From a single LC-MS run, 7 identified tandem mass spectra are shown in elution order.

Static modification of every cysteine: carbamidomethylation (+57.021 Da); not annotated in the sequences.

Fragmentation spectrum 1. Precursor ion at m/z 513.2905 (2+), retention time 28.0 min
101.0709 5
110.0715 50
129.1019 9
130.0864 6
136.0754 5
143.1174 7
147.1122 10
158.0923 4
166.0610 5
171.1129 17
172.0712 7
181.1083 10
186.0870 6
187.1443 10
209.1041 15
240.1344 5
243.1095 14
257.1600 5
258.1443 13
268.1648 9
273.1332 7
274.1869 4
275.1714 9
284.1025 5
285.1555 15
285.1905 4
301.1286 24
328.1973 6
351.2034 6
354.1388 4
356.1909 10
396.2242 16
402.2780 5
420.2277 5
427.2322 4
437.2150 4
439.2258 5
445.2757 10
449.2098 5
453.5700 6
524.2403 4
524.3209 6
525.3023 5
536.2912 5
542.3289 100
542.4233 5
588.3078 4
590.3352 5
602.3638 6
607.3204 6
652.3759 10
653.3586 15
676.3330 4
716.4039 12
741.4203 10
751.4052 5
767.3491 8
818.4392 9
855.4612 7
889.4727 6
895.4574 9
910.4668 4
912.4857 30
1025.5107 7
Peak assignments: 147.11: y1, 275.17: y2, 445.28: y4, 542.33: y5, 741.42: y7, 855.46: y8, 912.49: y9, 171.11: b2, 285.16: b3, 356.19: b4, 751.41: b8, 129.10: y1-H2O, 130.09: y1-NH3, 258.14: y2-NH3, 525.30: y5-NH3, 653.36: y6-NH3, 895.46: y9-NH3, 143.12: a2, 257.16: a3, 328.20: a4, 158.09: internal NA-CO, 172.07: internal GN, 186.09: internal NA, 243.11: internal GNA, 268.16: internal PGL, 396.22: internal QPGL, 101.07: imm Q
Hits:
1. IGNAQPGLQK, 99%
Looks chimeric with: HAEVVACIK, 2+, precursor 513.77. Ions: 209.10: b2, 420.23: y3, 437.22: b4, 590.34: y5, 607.32: b6, 767.35: b7, 818.44: y7, 889.47: y8

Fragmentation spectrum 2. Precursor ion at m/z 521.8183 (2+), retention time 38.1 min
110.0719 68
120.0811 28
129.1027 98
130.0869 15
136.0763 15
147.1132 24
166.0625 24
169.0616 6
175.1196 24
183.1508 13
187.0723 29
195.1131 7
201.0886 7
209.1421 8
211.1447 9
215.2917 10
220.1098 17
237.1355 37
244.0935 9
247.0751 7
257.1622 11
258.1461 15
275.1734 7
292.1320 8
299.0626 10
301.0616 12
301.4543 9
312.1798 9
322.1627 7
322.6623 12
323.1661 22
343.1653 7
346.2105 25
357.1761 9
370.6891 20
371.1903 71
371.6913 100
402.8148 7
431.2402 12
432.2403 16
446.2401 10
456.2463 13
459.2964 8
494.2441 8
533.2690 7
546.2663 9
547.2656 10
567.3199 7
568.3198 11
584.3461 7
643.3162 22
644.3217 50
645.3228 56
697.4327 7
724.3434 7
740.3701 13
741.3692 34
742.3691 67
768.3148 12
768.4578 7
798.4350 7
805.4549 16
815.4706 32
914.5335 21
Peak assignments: 147.11: y1, 275.17: y2, 346.21: y3, 459.30: y4, 815.47: y7, 914.53: y8, 584.35: b5, 697.43: b6, 768.46: b7, 129.10: y1-H2O, 130.09: y1-NH3, 257.16: y2-H2O, 258.15: y2-NH3, 798.44: y7-NH3, 211.14: b2-NH3, 567.32: b5-NH3
Hits:
1. KVENLIAQK, 90%
Looks chimeric with: EGIPPDQQR, 2+, precursor 520.26. Ions: 175.12: y1, 187.07: b2, 431.24: y3, 546.27: y4, 643.32: y5, 740.37: y6

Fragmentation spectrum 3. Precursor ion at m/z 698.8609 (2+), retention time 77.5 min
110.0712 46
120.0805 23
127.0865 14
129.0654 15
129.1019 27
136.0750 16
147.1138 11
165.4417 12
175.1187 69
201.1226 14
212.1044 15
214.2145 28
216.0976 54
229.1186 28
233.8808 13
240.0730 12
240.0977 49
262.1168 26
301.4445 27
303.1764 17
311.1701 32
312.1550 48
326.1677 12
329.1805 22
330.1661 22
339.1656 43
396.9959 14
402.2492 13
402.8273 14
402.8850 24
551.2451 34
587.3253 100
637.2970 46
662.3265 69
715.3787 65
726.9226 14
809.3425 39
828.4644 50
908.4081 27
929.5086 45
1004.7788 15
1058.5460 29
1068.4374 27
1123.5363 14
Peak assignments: 175.12: y1, 303.18: y2, 402.25: y3, 587.33: y5, 715.38: y6, 828.46: y7, 929.51: y8, 1058.55: y9, 240.10: b2, 339.17: b3, 551.25: b5-H2O, 212.10: a2, 311.17: a3, 201.12: internal VE-CO, 229.12: internal VE, 312.16: internal VET-H2O, 330.17: internal VET
Hits:
1. (-17.03)-QQVETLQGQVQR, 99%

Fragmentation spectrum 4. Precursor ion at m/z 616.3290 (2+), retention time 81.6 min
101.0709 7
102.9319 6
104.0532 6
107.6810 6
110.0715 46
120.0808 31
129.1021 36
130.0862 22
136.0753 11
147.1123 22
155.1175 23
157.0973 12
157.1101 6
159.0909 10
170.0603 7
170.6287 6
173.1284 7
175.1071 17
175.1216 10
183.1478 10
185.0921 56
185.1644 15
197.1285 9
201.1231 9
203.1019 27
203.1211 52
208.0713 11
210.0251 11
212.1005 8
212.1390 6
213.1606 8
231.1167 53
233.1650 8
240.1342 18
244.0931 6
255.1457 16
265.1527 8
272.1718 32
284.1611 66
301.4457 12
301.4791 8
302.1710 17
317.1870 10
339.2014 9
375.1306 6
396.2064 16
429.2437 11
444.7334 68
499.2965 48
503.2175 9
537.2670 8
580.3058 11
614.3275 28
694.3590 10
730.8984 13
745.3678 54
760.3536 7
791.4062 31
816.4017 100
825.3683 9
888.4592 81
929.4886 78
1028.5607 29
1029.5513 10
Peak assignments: 147.11: y1, 580.31: y5, 694.36: y6, 791.41: y7, 396.21: y7^2, 888.46: y8, 444.73: y8^2, 231.12: b2, 129.10: y1-H2O, 130.09: y1-NH3, 203.12: a2, 101.07: imm Q, 104.05: imm M, 120.08: imm F
Hits:
1. VMLPPNTFQGK, 95%
Looks chimeric with: TTVLAMDQVPR, 2+, precursor 615.83. Ions: 203.10: b2, 272.17: y2, 302.17: b3, 499.30: y4, 614.33: y5, 745.37: y6, 816.40: y7, 929.49: y8, 1028.56: y9

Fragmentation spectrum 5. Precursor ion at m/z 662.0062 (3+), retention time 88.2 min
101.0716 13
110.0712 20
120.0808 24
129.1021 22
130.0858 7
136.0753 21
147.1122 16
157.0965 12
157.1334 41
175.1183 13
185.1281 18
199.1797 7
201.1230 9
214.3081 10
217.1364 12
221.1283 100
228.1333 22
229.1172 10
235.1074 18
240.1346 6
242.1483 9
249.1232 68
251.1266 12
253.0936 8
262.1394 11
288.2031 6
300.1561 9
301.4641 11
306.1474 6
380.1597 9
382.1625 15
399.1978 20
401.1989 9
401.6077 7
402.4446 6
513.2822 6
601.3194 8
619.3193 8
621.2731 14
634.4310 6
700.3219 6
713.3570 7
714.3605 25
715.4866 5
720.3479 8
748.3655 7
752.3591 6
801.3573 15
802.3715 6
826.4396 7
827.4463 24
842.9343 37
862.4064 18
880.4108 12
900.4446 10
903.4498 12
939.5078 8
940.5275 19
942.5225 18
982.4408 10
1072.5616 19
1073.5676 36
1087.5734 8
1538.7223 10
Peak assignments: 147.11: y1, 700.32: y6, 801.36: y7, 900.44: y8, 842.93: y15^2, 185.13: b2, 300.16: b3, 129.10: y1-H2O, 130.09: y1-NH3, 157.13: a2, 120.08: imm F, 136.08: imm Y
Hits:
1. ALDPSRPVTFVTSSSYEK, 90%

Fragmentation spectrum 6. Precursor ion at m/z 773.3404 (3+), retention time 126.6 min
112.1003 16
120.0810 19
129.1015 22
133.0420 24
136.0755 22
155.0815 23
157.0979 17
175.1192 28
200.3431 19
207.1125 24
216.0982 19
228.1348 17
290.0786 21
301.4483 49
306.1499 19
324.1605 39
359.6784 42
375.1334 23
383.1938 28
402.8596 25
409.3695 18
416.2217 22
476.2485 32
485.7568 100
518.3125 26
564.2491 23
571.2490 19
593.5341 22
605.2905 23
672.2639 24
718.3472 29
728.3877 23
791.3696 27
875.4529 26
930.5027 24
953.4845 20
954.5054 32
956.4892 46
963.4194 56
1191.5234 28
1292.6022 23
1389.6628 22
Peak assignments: 175.12: y1, 476.25: y4, 605.29: y5, 791.37: y6, 963.42: y8, 1191.52: y10, 290.08: b2, 672.26: b6, 375.13: internal CVD, 383.19: internal PGVE, 133.04: imm C(cam)
Hits:
1. ECPGVEPVCVDLGDWEATER, 90%

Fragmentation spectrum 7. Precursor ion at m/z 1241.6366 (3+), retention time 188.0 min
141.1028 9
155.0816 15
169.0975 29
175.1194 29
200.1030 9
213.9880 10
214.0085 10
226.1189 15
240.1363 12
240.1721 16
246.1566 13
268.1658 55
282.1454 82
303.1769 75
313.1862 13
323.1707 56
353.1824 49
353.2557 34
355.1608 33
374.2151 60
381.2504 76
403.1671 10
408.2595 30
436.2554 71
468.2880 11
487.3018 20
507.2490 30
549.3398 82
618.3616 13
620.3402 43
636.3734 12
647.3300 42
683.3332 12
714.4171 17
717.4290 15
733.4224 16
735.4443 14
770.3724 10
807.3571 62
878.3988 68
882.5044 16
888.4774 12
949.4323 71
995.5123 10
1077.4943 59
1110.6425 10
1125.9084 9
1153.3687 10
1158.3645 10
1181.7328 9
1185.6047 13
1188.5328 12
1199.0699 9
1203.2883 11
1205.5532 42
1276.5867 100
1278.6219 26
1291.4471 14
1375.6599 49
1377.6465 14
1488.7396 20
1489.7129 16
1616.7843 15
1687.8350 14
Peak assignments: 175.12: y1, 246.16: y2, 303.18: y3, 374.22: y4, 487.30: y5, 647.33: y6, 807.36: y7, 878.40: y8, 949.43: y9, 1077.49: y10, 1205.55: y11, 1276.59: y12, 1375.66: y13, 1488.74: y14, 1687.84: y16, 282.15: b3, 353.18: b4, 620.34: b7, 733.42: b8, 1188.53: y11-NH3, 141.10: internal AP-CO, 155.08: internal PG, 169.10: internal AP, 200.10: internal AQ, 226.12: internal PQ, 240.14: internal APA, 268.17: internal PGL, 313.19: internal LAQ, 323.17: internal PAPG, 355.16: internal PQE, 381.25: internal PGLI, 436.26: internal PAPGL, 549.34: internal PAPGLI
Hits:
1. (+42.01)-AAPAPGLISVFSSPQELGASLAQLVAQQAACCLAGAR, 99%

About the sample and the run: The specimen is from Sus scrofa domesticus. Enzyme used for proteolysis: trypsin. MS/MS on Q Exactive HF, fragmentation by HCD.